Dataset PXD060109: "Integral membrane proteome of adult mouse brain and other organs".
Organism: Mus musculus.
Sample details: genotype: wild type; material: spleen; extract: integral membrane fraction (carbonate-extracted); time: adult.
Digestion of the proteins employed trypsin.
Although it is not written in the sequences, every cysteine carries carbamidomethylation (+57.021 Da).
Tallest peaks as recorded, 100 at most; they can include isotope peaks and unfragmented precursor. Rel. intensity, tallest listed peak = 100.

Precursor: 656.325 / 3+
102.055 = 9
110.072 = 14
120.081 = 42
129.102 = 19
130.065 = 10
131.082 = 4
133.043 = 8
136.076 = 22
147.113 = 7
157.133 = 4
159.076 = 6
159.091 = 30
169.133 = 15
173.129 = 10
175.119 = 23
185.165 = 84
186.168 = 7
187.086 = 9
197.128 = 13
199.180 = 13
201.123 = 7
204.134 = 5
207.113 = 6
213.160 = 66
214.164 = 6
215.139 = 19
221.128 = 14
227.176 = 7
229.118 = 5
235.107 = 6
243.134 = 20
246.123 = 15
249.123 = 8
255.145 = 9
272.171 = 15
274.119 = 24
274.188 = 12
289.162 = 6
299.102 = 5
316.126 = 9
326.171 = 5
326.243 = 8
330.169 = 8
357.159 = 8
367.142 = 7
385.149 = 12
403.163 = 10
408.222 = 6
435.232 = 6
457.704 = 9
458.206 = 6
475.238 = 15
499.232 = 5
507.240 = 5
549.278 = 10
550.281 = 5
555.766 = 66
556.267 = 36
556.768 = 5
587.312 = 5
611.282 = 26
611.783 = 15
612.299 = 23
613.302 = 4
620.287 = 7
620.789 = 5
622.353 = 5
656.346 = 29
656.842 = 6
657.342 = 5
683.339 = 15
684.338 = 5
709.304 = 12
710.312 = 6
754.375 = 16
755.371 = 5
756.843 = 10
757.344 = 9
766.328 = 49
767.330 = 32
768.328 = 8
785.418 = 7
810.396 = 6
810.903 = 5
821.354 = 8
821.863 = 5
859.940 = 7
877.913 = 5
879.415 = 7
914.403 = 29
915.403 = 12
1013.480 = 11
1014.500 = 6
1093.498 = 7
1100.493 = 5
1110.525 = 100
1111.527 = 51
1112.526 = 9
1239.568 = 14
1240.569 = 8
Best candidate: VLLESWEPVCAAHWNR (confidence 99%)
PTMs: only the fixed ones
Cleavages seen: 13 of 15
Protein match: T-cell differentiation antigen CD6 (Cd6, Q61003)
Protein positions: 60-75
Neutral mass: 1965.953 Da
Annotation:
m/z 1110.525: y9
m/z 185.165: a2
m/z 213.160: b2
m/z 555.766: y9++
m/z 1111.527: y9 isotope
m/z 556.267: y9++ isotope
m/z 159.091: Imm-W
m/z 914.403: y7
m/z 611.282: y10-H2O++
m/z 274.119: internal SW
m/z 175.119: y1
m/z 612.299: y4
m/z 243.134: internal LE
m/z 215.139: internal LE-CO
m/z 754.375: y6
m/z 611.783: y10-H2O++ isotope
m/z 683.339: y5
m/z 246.123: internal SW-CO
m/z 169.133: internal PV-CO
m/z 475.238: y3
m/z 110.072: Imm-H
m/z 1239.568: y10
m/z 199.180: internal LL-CO
m/z 197.128: internal PV
m/z 915.403: y7 isotope
m/z 385.149: internal ESW-H2O
m/z 1013.480: y8
m/z 756.843: y12++
m/z 403.163: internal ESW
m/z 1112.526: y9 2nd isotope
m/z 102.055: Imm-E
m/z 757.344: y12++ isotope
m/z 316.126: internal WE
m/z 457.704: y7++
m/z 357.159: internal PVC
m/z 326.243: b3
m/z 1240.569: y10 isotope
m/z 133.043: Imm-C(cam)
m/z 620.287: y10++
m/z 227.176: internal LL
m/z 1093.498: y9-NH3
m/z 186.168: a2 isotope
m/z 289.162: y2
m/z 214.164: b2 isotope
m/z 458.206: y7++ isotope
m/z 877.913: y14++
m/z 620.789: y10++ isotope
m/z 556.768: y9++ 2nd isotope
m/z 326.171: internal EPV
m/z 499.232: internal PVCAA
m/z 684.338: y5 isotope
m/z 507.240: y8++
m/z 613.302: y4 isotope